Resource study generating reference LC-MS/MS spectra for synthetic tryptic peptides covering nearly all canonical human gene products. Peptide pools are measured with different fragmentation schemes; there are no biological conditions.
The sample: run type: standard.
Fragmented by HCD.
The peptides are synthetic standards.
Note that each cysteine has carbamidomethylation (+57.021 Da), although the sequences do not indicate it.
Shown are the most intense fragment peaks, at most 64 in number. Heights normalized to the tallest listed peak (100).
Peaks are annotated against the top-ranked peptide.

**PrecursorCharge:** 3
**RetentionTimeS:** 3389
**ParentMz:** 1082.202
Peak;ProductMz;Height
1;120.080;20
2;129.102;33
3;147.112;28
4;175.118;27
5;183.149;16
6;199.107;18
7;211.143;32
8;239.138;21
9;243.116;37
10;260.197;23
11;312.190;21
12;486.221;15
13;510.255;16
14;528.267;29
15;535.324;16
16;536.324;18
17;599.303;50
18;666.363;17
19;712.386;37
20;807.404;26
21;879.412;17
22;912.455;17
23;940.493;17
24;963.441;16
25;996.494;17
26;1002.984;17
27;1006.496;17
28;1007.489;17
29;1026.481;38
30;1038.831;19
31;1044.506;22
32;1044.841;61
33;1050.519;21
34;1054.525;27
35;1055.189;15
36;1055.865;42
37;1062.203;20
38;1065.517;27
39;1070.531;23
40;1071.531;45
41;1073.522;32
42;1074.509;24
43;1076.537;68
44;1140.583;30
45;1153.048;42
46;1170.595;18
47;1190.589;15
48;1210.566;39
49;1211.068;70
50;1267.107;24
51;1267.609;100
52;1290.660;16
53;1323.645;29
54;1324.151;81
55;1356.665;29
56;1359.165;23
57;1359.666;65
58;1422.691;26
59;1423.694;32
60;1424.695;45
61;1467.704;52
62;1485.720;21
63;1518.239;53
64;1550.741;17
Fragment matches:
y1 147.112
y2 260.197
y4 535.324
y5 666.363
y8 1070.531
y16++ 1007.489
y17++ 1071.531
y18++ 1153.048
y19++ 1210.566
y20++ 1267.107
y21++ 1323.645
y22++ 1359.165
y23++ 1423.694
y26+++ 1044.506
b2 211.143
b3 312.190
b5 528.267
b6 599.303
b7 712.386
b9 940.493
b17++ 1002.984
y1-H2O 129.102
b5-H2O 510.255
a2 183.149
precursor-NH3+++ 1076.537
internal PTSEA 486.221
imm F 120.080
y26+++ 13C 1044.841
y19++ 13C 1211.068
y21++ 13C 1324.151
y22++ 13C 1359.666
Putative peptide: LPTSEALLDYQCQIKEDAVEQFMFQIK [99%]
Modified residues: only the fixed ones; Chemical formula: C145H226N34O46S2; Bond coverage: 17 of 26; Neutral mass: 3243.584 Da; Residues whose order the peaks leave open: C12-D17, A18-V19, E20-F22, F24-Q25